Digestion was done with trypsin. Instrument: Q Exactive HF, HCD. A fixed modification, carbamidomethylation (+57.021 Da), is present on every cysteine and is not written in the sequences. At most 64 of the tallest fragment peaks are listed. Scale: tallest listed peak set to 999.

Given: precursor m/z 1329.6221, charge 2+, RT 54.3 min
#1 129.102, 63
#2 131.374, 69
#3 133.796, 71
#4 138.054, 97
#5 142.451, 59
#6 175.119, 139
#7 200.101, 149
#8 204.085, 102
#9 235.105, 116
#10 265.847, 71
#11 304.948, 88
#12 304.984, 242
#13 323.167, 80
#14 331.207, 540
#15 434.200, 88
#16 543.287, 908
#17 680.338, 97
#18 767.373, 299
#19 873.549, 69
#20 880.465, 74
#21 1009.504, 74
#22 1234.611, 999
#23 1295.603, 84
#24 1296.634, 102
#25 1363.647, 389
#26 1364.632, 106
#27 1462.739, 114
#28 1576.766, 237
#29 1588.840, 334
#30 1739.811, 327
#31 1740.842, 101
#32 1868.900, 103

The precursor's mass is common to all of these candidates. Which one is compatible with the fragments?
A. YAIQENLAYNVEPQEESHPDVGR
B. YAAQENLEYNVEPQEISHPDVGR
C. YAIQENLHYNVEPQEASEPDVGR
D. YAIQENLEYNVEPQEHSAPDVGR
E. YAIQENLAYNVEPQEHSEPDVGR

B = YAAQENLEYNVEPQEISHPDVGR. Tally of matched b and y ions: 6 for A, 16 for B, 4 for C, 4 for D and 4 for E.

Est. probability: 99%
Interpreted peaks: 175.119 y1; 331.207 y3; 543.287 y5; 680.338 y6; 767.373 y7; 880.465 y8; 1009.504 y9; 1234.611 y11; 1363.647 y12; 1462.739 y13; 1576.766 y14; 1739.811 y15; 1868.900 y16; 235.105 b2; 434.200 b4; 1295.603 b11; 200.101 int(AQ)